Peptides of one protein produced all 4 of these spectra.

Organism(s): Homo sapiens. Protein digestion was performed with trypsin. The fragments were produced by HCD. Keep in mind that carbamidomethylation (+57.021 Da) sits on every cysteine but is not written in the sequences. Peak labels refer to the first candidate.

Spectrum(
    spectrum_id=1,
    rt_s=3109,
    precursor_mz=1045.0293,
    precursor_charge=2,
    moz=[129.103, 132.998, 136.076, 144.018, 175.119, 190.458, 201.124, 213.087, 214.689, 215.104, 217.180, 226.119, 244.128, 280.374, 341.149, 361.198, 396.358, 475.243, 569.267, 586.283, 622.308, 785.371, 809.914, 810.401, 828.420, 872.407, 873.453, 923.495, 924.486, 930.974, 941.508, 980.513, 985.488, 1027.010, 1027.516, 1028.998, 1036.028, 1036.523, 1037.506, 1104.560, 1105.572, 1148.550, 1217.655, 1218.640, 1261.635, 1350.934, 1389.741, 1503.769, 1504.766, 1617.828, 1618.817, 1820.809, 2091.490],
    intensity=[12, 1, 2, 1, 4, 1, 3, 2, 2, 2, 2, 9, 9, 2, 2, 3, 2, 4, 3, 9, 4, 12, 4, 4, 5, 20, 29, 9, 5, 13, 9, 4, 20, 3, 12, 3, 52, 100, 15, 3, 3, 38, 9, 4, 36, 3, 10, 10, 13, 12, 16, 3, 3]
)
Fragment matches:
* 136.076 = imm. Y
* 175.119 = y1
* 201.124 = a2
* 215.104 = int VD
* 244.128 = int DK
* 361.198 = y2
* 475.243 = y3
* 586.283 = b5
* 622.308 = y4
* 785.371 = y5
* 810.401 = b7-H2O
* 828.420 = b7
* 872.407 = y6
* 873.453 = y13^2
* 923.495 = b8-H2O
* 924.486 = b8-NH3
* 930.974 = y14^2
* 941.508 = b8
* 980.513 = y15^2
* 985.488 = y7
* 1036.028 = parent-H2O^2
* 1036.523 = parent-NH3^2
* 1104.560 = b9
* 1105.572 = b9 isotope
* 1148.550 = y8
* 1217.655 = b10
* 1261.635 = y9
* 1389.741 = y10
* 1503.769 = y11
* 1504.766 = y11 isotope
* 1617.828 = y12
Proposed peptide: EVDKNNKLYLSYFNWR (99%)

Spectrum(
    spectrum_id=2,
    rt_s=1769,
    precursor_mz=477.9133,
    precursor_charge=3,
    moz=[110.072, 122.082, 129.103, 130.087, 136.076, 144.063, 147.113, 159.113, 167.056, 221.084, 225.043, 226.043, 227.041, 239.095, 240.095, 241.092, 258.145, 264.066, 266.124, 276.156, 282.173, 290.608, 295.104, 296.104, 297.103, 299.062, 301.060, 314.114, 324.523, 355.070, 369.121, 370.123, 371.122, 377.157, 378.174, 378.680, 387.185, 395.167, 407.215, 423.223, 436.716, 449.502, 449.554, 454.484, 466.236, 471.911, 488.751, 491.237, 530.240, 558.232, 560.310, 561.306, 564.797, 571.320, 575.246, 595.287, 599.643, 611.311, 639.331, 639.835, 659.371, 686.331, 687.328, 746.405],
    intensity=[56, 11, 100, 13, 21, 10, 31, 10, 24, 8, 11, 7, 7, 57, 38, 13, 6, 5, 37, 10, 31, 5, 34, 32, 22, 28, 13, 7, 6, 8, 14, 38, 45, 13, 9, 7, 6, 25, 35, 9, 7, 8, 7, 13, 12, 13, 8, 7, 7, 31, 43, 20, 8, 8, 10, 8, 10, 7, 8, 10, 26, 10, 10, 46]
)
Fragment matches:
* 110.072 = imm. H
* 129.103 = y1-H2O
* 130.087 = y1-NH3
* 136.076 = imm. Y
* 147.113 = y1
* 258.145 = y2-H2O
* 266.124 = b2
* 276.156 = y2
* 377.157 = b3-H2O
* 378.174 = b6-H2O^2
* 387.185 = b6^2
* 395.167 = b3
* 436.716 = b7^2
* 471.911 = parent-H2O^3
* 530.240 = a4
* 558.232 = b4
* 560.310 = y5
* 639.331 = y11-NH3^2
* 639.835 = y11-NH3^2 isotope
* 659.371 = y6
* 686.331 = b5
* 746.405 = y7
Proposed peptide: HQEYKSVGNLEK (99%)

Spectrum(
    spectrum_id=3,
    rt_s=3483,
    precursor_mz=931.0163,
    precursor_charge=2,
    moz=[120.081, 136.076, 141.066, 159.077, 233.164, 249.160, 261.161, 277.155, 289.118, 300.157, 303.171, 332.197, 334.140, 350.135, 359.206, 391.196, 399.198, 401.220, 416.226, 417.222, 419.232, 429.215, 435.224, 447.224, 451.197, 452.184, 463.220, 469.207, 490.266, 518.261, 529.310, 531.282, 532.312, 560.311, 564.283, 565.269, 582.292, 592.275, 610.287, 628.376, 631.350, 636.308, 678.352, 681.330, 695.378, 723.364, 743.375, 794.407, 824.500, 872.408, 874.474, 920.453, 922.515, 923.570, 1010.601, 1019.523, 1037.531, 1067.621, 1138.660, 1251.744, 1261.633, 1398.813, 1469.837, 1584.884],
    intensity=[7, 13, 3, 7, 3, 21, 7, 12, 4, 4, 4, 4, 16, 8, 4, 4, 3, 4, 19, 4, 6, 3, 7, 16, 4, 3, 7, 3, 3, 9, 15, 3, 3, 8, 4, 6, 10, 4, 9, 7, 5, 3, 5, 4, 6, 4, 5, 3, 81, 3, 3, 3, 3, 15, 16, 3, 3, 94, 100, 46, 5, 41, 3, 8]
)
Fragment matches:
* 120.081 = imm. F
* 136.076 = imm. Y
* 233.164 = int FL-CO
* 249.160 = a2
* 261.161 = int FL
* 277.155 = b2
* 332.197 = int AFL
* 334.140 = int N[Deamidated]AF
* 350.135 = int YN[Deamidated]A
* 359.206 = y3
* 399.198 = y4-NH3
* 416.226 = y4
* 435.224 = a4
* 447.224 = int N[Deamidated]AFL
* 463.220 = b4
* 529.310 = y5
* 582.292 = a5
* 592.275 = b5-H2O
* 610.287 = b5
* 628.376 = y6
* 794.407 = b7
* 824.500 = y8
* 874.474 = y17^2
* 920.453 = b9-H2O
* 923.570 = y9
* 1010.601 = y10
* 1019.523 = b10-H2O
* 1037.531 = b10
* 1067.621 = y11
* 1138.660 = y12
* 1251.744 = y13
* 1398.813 = y14
* 1469.837 = y15
* 1584.884 = y16
Proposed peptide: LYN[Deamidated]AFLAGSVPVVLGPSR (99%)

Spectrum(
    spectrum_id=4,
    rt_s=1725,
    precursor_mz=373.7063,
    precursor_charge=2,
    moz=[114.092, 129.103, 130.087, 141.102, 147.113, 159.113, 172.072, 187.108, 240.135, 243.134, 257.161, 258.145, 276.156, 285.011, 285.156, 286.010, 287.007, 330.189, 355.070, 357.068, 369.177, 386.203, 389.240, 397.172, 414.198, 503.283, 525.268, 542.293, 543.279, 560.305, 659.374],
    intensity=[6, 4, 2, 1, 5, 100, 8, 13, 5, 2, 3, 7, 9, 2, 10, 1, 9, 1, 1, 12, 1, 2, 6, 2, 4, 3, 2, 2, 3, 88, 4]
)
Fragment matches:
* 129.103 = y1-H2O
* 130.087 = y1-NH3
* 147.113 = y1
* 159.113 = a2
* 172.072 = int GN
* 187.108 = b2
* 243.134 = int LE
* 258.145 = y2-H2O
* 276.156 = y2
* 285.156 = int GNL
* 330.189 = y6^2
* 389.240 = y3
* 414.198 = int GNLE
* 503.283 = y4
* 542.293 = y5-H2O
* 543.279 = y5-NH3
* 560.305 = y5
* 659.374 = y6
Proposed peptide: SVGNLEK (99%)

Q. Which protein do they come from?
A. 4-galactosyl-N-acetylglucosaminide 3-alpha-L-fucosyltransferase 9 (FUT9, Q9Y231).

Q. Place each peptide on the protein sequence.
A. LYNAFLAGSVPVVLGPSR (257-274), EVDKNNKLYLSYFNWR (304-319), HQEYKSVGNLEK (344-355), SVGNLEK (349-355).

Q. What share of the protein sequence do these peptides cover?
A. Out of 359 residues, 46; that is 13%.